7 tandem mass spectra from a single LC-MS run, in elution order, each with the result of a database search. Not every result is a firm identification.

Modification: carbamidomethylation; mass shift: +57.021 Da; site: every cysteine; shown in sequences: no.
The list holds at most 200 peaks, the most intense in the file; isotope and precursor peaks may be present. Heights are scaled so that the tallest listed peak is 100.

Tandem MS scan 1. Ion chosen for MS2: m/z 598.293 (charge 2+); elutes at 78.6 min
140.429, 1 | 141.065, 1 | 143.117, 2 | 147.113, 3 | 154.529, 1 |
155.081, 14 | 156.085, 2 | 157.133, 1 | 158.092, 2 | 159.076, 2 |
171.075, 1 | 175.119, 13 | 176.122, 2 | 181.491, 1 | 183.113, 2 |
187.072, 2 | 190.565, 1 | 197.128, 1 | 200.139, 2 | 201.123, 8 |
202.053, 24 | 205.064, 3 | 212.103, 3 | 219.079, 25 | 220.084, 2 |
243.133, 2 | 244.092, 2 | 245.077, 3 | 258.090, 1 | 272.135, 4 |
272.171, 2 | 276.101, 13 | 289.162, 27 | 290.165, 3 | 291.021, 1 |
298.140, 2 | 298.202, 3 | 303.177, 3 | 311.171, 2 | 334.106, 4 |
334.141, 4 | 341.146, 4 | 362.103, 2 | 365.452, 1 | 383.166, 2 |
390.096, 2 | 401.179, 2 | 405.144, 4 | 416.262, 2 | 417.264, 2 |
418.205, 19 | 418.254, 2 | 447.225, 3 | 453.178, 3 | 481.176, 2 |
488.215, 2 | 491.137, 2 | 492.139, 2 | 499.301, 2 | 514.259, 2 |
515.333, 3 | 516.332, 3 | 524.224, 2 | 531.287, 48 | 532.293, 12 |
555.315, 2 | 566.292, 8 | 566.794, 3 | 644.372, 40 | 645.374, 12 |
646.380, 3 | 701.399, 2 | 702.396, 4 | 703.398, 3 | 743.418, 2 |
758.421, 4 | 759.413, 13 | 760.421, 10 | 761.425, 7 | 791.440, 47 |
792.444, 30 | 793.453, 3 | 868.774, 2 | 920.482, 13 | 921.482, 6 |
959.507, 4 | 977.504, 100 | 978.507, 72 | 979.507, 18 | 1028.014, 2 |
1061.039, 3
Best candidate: AM(ox)GEFIIENR
Confidence: 0.99
Runners-up: none
Theoretical neutral mass: 1194.5703 Da
Labelled peaks: 155.081: b2-CH4SO+ | 156.085: b2-CH4SO+ 13C | 158.092: y1-NH3+ | 159.076: internal GE-CO | 175.119: y1+ | 176.122: y1+ 13C | 187.072: internal GE | 205.064: internal M(ox)G | 212.103: b3-CH4SO+ | 219.079: b2+ | 220.084: b2+ 13C | 243.133: internal IE | 244.092: internal EN | 258.090: b3-H2O+ | 272.135: y2-NH3+ | 276.101: b3+ | 289.162: y2+ | 290.165: y2+ 13C | 334.106: internal M(ox)GE | 334.141: internal GEF | 341.146: b4-CH4SO+ | 401.179: y3-NH3+ | 405.144: b4+ | 418.205: y3+ | 447.225: internal GEFI | 481.176: internal M(ox)GEF | 488.215: b5-CH4SO+ | 514.259: y4-NH3+ | 531.287: y4+ | 532.293: y4+ 13C | 566.292: parent-CH4SO++ | 566.794: parent-CH4SO++ 13C | 644.372: y5+ | 645.374: y5+ 13C | 646.380: y5+ 13C2 | 791.440: y6+ | 792.444: y6+ 13C | 793.453: y6+ 13C2 | 920.482: y7+ | 921.482: y7+ 13C | 977.504: y8+ | 978.507: y8+ 13C | 979.507: y8+ 13C2

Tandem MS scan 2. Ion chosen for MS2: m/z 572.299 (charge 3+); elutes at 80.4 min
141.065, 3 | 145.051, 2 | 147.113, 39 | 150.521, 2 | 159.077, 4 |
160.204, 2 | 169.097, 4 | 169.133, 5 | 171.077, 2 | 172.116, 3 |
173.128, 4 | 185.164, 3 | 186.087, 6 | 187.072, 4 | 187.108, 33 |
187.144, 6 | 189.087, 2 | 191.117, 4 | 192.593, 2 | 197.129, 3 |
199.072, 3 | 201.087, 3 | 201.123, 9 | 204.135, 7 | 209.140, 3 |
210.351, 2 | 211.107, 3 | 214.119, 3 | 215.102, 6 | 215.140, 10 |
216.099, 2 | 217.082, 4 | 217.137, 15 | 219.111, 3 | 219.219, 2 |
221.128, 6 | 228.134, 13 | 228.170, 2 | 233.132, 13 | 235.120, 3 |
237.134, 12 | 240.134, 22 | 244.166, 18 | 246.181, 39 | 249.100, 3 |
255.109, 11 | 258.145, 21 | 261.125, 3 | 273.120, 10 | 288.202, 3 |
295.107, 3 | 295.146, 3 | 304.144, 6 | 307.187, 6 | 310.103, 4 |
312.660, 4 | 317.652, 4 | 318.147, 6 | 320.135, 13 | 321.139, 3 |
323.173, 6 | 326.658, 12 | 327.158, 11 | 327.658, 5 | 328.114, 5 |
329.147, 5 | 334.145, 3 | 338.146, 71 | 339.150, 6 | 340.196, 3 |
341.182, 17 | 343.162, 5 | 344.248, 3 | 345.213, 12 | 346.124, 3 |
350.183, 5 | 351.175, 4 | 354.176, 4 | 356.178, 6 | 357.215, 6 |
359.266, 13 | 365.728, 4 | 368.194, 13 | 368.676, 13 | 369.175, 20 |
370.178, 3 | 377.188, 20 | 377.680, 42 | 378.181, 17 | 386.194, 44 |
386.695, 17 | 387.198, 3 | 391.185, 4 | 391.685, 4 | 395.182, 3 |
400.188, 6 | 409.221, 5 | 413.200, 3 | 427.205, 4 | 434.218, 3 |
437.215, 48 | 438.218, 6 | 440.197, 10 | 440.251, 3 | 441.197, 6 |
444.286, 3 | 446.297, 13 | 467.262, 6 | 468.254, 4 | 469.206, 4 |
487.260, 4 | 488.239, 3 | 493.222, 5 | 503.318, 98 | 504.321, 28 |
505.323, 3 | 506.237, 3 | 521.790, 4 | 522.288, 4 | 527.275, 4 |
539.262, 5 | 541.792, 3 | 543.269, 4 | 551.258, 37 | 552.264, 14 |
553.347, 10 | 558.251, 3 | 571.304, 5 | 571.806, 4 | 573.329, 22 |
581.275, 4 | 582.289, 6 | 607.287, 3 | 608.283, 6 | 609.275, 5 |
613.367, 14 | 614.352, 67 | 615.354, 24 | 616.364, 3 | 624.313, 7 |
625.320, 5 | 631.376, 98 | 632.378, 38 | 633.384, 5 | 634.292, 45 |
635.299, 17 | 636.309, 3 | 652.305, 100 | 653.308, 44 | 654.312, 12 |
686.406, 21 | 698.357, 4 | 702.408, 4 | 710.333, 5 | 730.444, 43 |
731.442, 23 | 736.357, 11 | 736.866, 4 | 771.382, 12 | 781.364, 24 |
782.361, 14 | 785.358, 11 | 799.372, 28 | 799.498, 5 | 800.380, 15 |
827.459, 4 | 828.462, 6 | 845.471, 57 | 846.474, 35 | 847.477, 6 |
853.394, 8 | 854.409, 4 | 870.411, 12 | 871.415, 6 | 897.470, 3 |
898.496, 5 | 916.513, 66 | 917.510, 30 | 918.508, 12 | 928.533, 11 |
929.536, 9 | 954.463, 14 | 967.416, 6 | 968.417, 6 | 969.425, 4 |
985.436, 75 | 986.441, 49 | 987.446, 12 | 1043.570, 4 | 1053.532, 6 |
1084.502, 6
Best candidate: AEHVNTFADVQGSIVK
Confidence: 0.99
Runners-up: none
Theoretical neutral mass: 1713.8686 Da
Labelled peaks: 147.113: y1+ | 159.077: internal AD-CO | 173.128: internal SI-CO | 186.087: internal QG | 187.072: internal AD | 187.108: internal DV-CO | 201.087: b2+ | 201.123: internal SI | 209.140: internal HV-CO | 214.119: internal VN | 215.102: internal DV | 215.140: y4-NH3++ | 216.099: internal NT | 219.111: b4++ | 228.134: internal VQ | 228.170: y2-H2O+ | 237.134: internal HV | 240.134: internal GSI-H2O | 246.181: y2+ | 255.109: internal QGS-H2O | 258.145: internal GSI | 273.120: internal QGS | 307.187: y6-H2O++ | 317.652: b6-H2O++ | 318.147: b6-NH3++ | 320.135: b3-H2O+ | 321.139: b3-H2O+ 13C | 326.658: b6++ | 338.146: b3+ | 339.150: b3+ 13C | 343.162: internal DVQ | 351.175: internal HVN | 357.215: y7-NH3++ | 359.266: y3+ | 365.728: y7++ | 391.185: b7-H2O++ | 400.188: b7++ | 409.221: a4+ | 437.215: b4+ | 438.218: b4+ 13C | 446.297: y4+ | 493.222: b9++ | 503.318: y5+ | 504.321: y5+ 13C | 505.323: y5+ 13C2 | 551.258: b5+ | 552.264: b5+ 13C | 613.367: y6-H2O+ | 614.352: y6-NH3+ | 615.354: y6-NH3+ 13C | 616.364: y6-NH3+ 13C2 | 624.313: a6+ | 625.320: a6+ 13C | 631.376: y6+ | 632.378: y6+ 13C | 633.384: y6+ 13C2 | 634.292: b6-H2O+ | 635.299: b6-H2O+ 13C | 652.305: b6+ | 653.308: b6+ 13C | 654.312: b6+ 13C2 | 730.444: y7+ | 731.442: y7+ 13C | 771.382: a7+ | 781.364: b7-H2O+ | 782.361: b7-H2O+ 13C | 799.372: b7+ | 800.380: b7+ 13C | 827.459: y8-H2O+ | 845.471: y8+ | 846.474: y8+ 13C | 847.477: y8+ 13C2 | 870.411: b8+ | 871.415: b8+ 13C | 898.496: y9-H2O+ | 916.513: y9+ | 917.510: y9+ 13C | 918.508: y9+ 13C2 | 985.436: b9+ | 986.441: b9+ 13C | 987.446: b9+ 13C2 | 1084.502: b10+

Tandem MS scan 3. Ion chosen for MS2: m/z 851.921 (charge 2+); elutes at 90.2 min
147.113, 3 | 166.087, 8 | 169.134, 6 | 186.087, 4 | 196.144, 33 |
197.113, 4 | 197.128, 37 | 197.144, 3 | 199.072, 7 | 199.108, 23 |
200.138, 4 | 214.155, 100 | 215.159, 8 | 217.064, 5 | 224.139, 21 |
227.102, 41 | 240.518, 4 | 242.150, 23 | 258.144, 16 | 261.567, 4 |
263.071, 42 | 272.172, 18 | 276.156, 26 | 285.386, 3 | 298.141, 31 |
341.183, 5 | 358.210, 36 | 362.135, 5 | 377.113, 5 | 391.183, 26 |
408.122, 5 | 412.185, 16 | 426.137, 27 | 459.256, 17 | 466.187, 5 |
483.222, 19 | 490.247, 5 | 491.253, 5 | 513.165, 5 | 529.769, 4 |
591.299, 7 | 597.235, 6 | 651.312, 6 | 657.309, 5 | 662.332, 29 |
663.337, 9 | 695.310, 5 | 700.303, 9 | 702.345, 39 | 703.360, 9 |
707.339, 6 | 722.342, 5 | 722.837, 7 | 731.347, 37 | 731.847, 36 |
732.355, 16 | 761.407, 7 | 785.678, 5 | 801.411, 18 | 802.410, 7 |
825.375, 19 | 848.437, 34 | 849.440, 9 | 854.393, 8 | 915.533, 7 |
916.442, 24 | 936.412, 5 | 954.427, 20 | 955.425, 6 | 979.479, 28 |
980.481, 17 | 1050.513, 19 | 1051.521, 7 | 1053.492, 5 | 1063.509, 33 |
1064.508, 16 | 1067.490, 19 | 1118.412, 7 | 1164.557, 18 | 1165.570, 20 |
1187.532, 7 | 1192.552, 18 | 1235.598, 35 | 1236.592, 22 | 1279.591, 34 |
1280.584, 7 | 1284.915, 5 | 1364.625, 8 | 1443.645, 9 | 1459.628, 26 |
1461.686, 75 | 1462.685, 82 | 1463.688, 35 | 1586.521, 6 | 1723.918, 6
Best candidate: QIPEANAMSVATVDEK
Confidence: 0.99
Runners-up: none
Theoretical neutral mass: 1701.8244 Da
Labelled peaks: 147.113: y1+ | 214.155: a2+ | 215.159: a2+ 13C | 224.139: b2-H2O+ | 242.150: b2+ | 258.144: y2-H2O+ | 276.156: y2+ | 298.141: internal PEA | 391.183: y3+ | 412.185: internal PEAN | 483.222: internal PEANA | 490.247: y4+ | 591.299: y5+ | 662.332: y6+ | 663.337: y6+ 13C | 707.339: b7-NH3+ | 722.342: y14-H2O++ | 722.837: y14-NH3++ | 731.347: y14++ | 731.847: y14++ 13C | 732.355: y14++ 13C2 | 761.407: y7+ | 848.437: y8+ | 849.440: y8+ 13C | 979.479: y9+ | 980.481: y9+ 13C | 1050.513: y10+ | 1051.521: y10+ 13C | 1164.557: y11+ | 1165.570: y11+ 13C | 1235.598: y12+ | 1236.592: y12+ 13C | 1364.625: y13+ | 1461.686: y14+ | 1462.685: y14+ 13C | 1463.688: y14+ 13C2
Apparently also in the isolation window: M(ox)DYSEFDVGGETPNK [z=2] - 263.071: b2+ | 358.210: y3+ | 459.256: y4+ | 513.165: b4+ | 702.345: y7+ | 801.411: y8+ | 916.442: y9+ | 1063.509: y10+ | 1192.552: y11+

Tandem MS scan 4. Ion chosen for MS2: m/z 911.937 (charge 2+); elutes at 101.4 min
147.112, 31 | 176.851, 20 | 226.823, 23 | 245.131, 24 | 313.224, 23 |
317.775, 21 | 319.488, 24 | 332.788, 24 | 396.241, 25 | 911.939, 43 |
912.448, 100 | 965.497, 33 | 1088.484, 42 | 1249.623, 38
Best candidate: IMEEAHFTEIQEFAK
Confidence: 0.90
Runners-up: none
Theoretical neutral mass: 1821.8607 Da
Labelled peaks: 147.112: y1+ | 245.131: b2+ | 911.939: parent++ | 965.497: y8+ | 1088.484: b9+ | 1249.623: y10+

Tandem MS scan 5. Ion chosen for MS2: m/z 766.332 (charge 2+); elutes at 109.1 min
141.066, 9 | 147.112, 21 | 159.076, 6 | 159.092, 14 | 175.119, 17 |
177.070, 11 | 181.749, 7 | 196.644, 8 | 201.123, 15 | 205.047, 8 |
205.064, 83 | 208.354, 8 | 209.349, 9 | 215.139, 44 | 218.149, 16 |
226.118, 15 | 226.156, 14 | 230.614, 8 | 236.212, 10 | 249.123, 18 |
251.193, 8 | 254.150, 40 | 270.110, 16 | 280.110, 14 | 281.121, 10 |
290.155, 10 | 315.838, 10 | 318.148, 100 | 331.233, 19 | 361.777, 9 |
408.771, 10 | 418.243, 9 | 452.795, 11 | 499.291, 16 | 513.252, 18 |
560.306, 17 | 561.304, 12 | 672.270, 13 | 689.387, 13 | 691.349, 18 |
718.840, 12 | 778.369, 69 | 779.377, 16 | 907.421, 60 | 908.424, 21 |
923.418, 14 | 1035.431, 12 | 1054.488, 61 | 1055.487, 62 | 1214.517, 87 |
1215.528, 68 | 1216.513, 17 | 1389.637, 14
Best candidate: M(ox)GLCFESMNDLAK
Confidence: 0.99
Runners-up: none
Theoretical neutral mass: 1530.6517 Da
Labelled peaks: 141.066: b2-CH4SO+ | 147.112: y1+ | 177.070: a2+ | 201.123: y2-NH3+ | 205.064: b2+ | 218.149: y2+ | 254.150: b3-CH4SO+ | 290.155: a3+ | 318.148: b3+ | 331.233: y3+ | 560.306: y5+ | 691.349: y6+ | 778.369: y7+ | 779.377: y7+ 13C | 907.421: y8+ | 908.424: y8+ 13C | 1054.488: y9+ | 1055.487: y9+ 13C | 1214.517: y10+ | 1215.528: y10+ 13C

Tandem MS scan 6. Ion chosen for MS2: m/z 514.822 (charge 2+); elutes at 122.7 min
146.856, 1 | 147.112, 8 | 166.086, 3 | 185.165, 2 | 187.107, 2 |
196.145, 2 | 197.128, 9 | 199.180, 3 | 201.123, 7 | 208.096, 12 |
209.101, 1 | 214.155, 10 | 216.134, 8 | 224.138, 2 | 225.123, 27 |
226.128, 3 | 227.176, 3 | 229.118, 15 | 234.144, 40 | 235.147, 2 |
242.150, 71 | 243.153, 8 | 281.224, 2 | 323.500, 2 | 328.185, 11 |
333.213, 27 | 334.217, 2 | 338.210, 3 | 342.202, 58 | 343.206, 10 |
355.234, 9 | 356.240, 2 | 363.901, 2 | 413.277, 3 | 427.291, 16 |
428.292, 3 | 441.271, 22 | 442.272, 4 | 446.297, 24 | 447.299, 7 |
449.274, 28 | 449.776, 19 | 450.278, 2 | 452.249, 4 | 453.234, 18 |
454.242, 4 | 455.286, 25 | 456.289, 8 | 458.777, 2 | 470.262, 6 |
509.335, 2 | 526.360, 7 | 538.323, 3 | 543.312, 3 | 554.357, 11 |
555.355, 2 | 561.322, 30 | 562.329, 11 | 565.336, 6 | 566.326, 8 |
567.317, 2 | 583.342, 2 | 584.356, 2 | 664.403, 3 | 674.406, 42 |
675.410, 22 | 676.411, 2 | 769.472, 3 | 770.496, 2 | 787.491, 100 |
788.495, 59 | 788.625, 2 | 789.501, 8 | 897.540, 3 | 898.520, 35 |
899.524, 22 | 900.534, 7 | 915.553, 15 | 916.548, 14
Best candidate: IQLLDLVSK
Confidence: 0.99
Runners-up: none
Theoretical neutral mass: 1027.6277 Da
Labelled peaks: 147.112: y1+ | 187.107: internal VS | 199.180: internal LL-CO | 201.123: internal LD-CO | 214.155: a2+ | 216.134: y2-H2O+ | 224.138: b2-H2O+ | 225.123: b2-NH3+ | 226.128: b2-NH3+ 13C | 227.176: internal LL | 229.118: internal LD | 234.144: y2+ | 235.147: y2+ 13C | 242.150: b2+ | 243.153: b2+ 13C | 328.185: internal DLV | 333.213: y3+ | 334.217: y3+ 13C | 338.210: b3-NH3+ | 342.202: internal LLD | 343.206: internal LLD 13C | 355.234: b3+ | 356.240: b3+ 13C | 441.271: internal LDLV | 442.272: internal LDLV 13C | 446.297: y4+ | 447.299: y4+ 13C | 449.274: y8-H2O++ | 449.776: y8-H2O++ 13C | 450.278: y8-H2O++ 13C2 | 455.286: internal LLDL | 456.289: internal LLDL 13C | 470.262: internal QLLD | 543.312: y5-H2O+ | 561.322: y5+ | 562.329: y5+ 13C | 565.336: b5-H2O+ | 583.342: b5+ | 674.406: y6+ | 675.410: y6+ 13C | 676.411: y6+ 13C2 | 769.472: y7-H2O+ | 787.491: y7+ | 788.495: y7+ 13C | 789.501: y7+ 13C2 | 897.540: y8-H2O+ | 898.520: y8-NH3+ | 899.524: y8-NH3+ 13C | 900.534: y8-NH3+ 13C2 | 915.553: y8+ | 916.548: y8+ 13C

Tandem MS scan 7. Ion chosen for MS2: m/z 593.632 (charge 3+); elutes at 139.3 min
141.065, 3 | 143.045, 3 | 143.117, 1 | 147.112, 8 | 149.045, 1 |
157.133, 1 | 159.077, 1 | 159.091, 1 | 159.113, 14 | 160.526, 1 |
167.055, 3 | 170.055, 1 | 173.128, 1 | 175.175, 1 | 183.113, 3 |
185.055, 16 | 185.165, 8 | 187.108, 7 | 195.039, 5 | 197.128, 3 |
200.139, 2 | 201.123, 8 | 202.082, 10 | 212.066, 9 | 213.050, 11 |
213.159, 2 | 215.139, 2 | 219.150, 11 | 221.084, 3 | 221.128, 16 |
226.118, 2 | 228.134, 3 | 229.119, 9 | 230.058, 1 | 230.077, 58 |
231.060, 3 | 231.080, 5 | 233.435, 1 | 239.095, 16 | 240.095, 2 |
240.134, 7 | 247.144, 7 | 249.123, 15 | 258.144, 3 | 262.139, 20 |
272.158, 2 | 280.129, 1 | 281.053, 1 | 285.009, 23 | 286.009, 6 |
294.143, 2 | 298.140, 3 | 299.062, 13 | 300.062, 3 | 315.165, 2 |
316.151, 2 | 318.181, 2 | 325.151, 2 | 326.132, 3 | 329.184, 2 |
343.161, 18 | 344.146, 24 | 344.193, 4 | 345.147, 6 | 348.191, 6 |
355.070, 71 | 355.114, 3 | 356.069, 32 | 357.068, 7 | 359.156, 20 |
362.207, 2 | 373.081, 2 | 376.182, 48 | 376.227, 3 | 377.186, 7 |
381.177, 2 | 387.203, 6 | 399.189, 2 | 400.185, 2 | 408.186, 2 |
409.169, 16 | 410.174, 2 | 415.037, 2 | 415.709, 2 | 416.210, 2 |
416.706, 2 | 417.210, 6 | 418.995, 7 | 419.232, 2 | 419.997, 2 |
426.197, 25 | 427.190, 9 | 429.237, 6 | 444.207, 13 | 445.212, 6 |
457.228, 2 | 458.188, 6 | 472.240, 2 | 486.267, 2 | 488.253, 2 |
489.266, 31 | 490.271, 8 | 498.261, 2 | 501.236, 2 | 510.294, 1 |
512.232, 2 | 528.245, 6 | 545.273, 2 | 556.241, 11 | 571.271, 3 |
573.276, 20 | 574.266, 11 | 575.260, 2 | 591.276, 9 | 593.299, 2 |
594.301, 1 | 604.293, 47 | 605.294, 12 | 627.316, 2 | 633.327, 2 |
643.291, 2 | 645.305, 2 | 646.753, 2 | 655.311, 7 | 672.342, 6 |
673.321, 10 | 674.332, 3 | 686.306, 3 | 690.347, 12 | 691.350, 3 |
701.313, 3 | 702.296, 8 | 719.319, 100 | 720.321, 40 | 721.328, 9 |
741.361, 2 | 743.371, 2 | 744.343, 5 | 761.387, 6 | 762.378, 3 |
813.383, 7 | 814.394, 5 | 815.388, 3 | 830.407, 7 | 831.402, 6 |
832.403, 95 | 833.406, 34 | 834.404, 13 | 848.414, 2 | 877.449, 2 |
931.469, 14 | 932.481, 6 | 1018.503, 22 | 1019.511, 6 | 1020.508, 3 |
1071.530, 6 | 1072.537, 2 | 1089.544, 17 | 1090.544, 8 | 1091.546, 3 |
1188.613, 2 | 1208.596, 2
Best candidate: DNLTFVASVIDDINDK
Confidence: 0.70
Runners-up: DNLTFVASVLDDINDK, probability 0.25
Labelled peaks, taking the likeliest candidate: 141.065: internal AS-H2O | 147.112: y1+ | 159.077: internal AS | 159.113: internal SV-CO | 185.165: internal VI-CO | 187.108: internal SV | 197.128: internal LT-H2O | 200.139: internal NL-CO | 201.123: internal ID-CO | 202.082: a2+ | 212.066: b2-H2O+ | 213.050: b2-NH3+ | 213.159: internal VI | 215.139: internal LT | 219.150: internal FV-CO | 221.128: internal TF-CO | 228.134: internal NL | 229.119: internal ID | 230.077: b2+ | 231.060: internal DD | 231.080: b2+ 13C | 240.134: internal VAS-H2O | 247.144: internal FV | 249.123: internal TF | 258.144: internal VAS | 262.139: y2+ | 315.165: a3+ | 318.181: internal FVA | 325.151: b3-H2O+ | 326.132: b3-NH3+ | 329.184: internal NLT | 343.161: b3+ | 344.146: internal IDD | 345.147: internal IDD 13C | 348.191: internal TFV | 359.156: y3-NH3+ | 362.207: internal LTF | 376.182: y3+ | 377.186: y3+ 13C | 416.210: a4+ | 416.706: y7++ | 419.232: internal TFVA | 426.197: b4-H2O+ | 444.207: b4+ | 445.212: b4+ 13C | 457.228: internal IDDI | 458.188: internal DDIN | 472.240: y4-NH3+ | 489.266: y4+ | 490.271: y4+ 13C | 545.273: y10++ | 591.276: b5+ | 604.293: y5+ | 605.294: y5+ 13C | 673.321: b6-NH3+ | 690.347: b6+ | 691.350: b6+ 13C | 701.313: y6-H2O+ | 702.296: y6-NH3+ | 719.319: y6+ | 720.321: y6+ 13C | 721.328: y6+ 13C2 | 743.371: b7-H2O+ | 761.387: b7+ | 830.407: b8-H2O+ | 832.403: y7+ | 833.406: y7+ 13C | 834.404: y7+ 13C2 | 848.414: b8+ | 931.469: y8+ | 1018.503: y9+ | 1019.511: y9+ 13C | 1020.508: y9+ 13C2 | 1071.530: y10-H2O+ | 1072.537: y10-H2O+ 13C | 1089.544: y10+ | 1090.544: y10+ 13C | 1091.546: y10+ 13C2 | 1188.613: y11+

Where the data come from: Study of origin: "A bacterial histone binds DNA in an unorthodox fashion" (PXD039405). Experimental condition: organism: Bdellovibrio bacteriovorus; material: cells; extract: whole cell extract; method: Q Exactive, HCD, 120 min gradient. The digest was prepared with trypsin. Fragmentation was carried out by HCD.